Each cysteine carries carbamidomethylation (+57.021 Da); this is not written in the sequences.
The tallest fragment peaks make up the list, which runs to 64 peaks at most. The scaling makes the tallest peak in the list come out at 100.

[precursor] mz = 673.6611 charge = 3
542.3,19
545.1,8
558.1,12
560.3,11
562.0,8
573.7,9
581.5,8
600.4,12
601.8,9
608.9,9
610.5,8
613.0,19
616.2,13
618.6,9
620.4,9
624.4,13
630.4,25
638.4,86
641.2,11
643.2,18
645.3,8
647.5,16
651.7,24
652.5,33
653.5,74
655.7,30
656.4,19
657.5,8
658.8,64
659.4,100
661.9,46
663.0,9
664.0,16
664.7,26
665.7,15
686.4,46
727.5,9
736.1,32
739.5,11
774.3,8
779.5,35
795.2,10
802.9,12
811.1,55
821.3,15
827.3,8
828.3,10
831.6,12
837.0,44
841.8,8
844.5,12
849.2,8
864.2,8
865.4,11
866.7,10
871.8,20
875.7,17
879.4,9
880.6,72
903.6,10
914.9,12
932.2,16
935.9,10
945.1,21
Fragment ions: y11 2+ 613.0; y12 2+ 686.4; y13 2+ 736.1; y14 2+ 779.5; b7 795.2; y15 2+ 837.0; y8 844.5; b16 2+ 879.4; y16 2+ 880.6; y17 2+ 945.1
Ranked matches:
1. (+43.01)-SESDSVFDQHGITVLVDK (0.70)
2. something unlisted (0.30)
Precursor neutral mass: 2017.961 Da

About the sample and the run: Organism: Bacillus subtilis subsp. subtilis str. 168. Digest: trypsin. Frag. method: CID. Low-resolution MS/MS; allow 0.5 m/z on fragment masses.